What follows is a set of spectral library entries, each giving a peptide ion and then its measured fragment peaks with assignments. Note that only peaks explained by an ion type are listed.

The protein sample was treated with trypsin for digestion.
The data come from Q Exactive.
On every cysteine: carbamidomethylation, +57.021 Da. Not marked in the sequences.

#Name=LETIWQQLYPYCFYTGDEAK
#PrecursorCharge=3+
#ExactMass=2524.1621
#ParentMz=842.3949
m/z	I %	label
200.139	13	y2-H2O+
201.124	7	y2-NH3+
215.139	10	a2+
218.150	18	y2+
233.128	52	YP-CO internal
242.151	7	QL internal
243.135	24	b2+
257.125	8	QQ internal
261.123	11	YP internal
315.145	13	WQ internal
326.172	32	b3-H2O+
329.183	11	y3-H2O+
344.182	11	b3+
347.195	8	y3+
421.155	24	PYC internal
439.256	17	b4-H2O+
443.202	10	WQQ internal
457.264	6	b4+
519.241	23	y5+
568.220	8	PYCF internal
620.290	67	y6+
643.350	13	b5+
783.348	49	y7+
881.444	16	b7-H2O+
899.460	10	b7+
930.424	74	y8+
1090.457	100	y9+
1253.513	30	y10+
1333.554	16	y11-NH3+
1350.562	82	y11+
$$$$
Reliability: almost certain, 99%